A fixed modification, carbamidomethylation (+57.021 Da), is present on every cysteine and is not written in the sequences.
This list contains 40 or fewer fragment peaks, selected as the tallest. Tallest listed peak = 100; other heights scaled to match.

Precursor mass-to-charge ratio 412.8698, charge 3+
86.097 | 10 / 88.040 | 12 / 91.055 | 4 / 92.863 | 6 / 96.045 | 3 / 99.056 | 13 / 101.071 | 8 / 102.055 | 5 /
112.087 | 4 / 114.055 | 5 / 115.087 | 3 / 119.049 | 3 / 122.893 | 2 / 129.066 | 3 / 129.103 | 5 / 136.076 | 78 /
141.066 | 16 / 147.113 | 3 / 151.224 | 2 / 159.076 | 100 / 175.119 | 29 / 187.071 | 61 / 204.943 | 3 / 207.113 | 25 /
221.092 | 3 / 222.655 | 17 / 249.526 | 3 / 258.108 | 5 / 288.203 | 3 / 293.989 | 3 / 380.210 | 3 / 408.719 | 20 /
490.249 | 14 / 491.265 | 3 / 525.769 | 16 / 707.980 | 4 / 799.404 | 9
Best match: DAAYGAQ(deam)DIRR (95%)
Chemical formula: C51H81N17O19
Monoisotopic mass: 1235.5895 Da
Error: -1.5 ppm
Cleavages seen: 6 of 10
Measured neutral mass: 1235.588 Da
Peak assignments: 86.10: imm. L/I; 88.04: a1; 101.07: internal GA-CO; 112.09: imm. R-NH3; 129.07: internal GA; 136.08: imm. Y; 159.08: a2; 175.12: y1; 187.07: b2; 221.09: internal YG; 222.66: y3^2+; 258.11: b3; 380.21: y6^2+; 408.72: y7^2+; 490.25: y8^2+; 525.77: y9^2+; 799.40: y7-NH3

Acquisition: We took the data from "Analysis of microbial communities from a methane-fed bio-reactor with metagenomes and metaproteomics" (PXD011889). The sample: organism: bioreactor microbial community (Methylocystis, Pseudoxanthomonas, Meiothermus); treatment: methane with selenate as electron acceptor. Proteolysis was carried out with trypsin. Peptides were fragmented with HCD and the spectra were recorded on Q Exactive Plus.